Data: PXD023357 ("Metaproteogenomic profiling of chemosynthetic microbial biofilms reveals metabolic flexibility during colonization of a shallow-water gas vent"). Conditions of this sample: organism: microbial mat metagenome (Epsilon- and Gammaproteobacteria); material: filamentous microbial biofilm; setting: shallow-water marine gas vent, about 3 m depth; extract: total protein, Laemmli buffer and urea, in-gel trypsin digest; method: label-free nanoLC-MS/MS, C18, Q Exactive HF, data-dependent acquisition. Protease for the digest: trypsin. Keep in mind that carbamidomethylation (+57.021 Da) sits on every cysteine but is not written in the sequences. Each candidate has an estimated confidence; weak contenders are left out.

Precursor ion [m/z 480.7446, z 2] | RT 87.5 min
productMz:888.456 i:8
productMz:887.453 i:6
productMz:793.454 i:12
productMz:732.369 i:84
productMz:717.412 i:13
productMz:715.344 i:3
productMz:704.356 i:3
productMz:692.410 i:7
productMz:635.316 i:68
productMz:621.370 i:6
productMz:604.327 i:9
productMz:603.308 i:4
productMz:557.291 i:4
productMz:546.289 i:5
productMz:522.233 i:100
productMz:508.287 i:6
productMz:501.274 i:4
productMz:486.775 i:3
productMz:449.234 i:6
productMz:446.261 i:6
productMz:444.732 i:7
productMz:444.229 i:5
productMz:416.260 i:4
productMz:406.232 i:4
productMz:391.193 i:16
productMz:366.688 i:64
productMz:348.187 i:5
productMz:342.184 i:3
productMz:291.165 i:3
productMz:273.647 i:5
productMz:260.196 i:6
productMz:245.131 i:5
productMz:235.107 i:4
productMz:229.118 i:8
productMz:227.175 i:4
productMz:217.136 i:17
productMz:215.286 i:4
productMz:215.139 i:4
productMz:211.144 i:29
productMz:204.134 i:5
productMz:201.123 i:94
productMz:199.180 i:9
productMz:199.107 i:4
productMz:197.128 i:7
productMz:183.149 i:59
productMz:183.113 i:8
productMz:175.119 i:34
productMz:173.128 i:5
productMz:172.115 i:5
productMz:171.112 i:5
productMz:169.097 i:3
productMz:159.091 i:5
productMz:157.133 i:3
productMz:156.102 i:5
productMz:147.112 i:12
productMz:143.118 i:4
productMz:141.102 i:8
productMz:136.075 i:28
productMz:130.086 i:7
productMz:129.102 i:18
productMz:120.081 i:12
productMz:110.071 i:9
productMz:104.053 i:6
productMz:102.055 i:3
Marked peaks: imm. M = 104.053, y1 = 175.119, internal IP-CO = 183.149, a2 = 201.123, internal IP = 211.144, internal LM-CO = 217.136, b2 = 229.118, internal LM = 245.131, internal PLM = 342.184, y6 2+ = 366.688, y3 = 391.193, y4 = 522.233, y5 = 635.316, y6-NH3 = 715.344, y6 = 732.369
Shortlist:
- DIPLMTDR [85%]
- DLPLMTDR [10%]
Mass alone cannot separate the I and L versions.
Mods: none
Monoisotopic mass: 959.4746 Da
Error: +0.0 ppm
Matched intensity: 65%
Order not shown by the fragments: D1-I2, T6-D7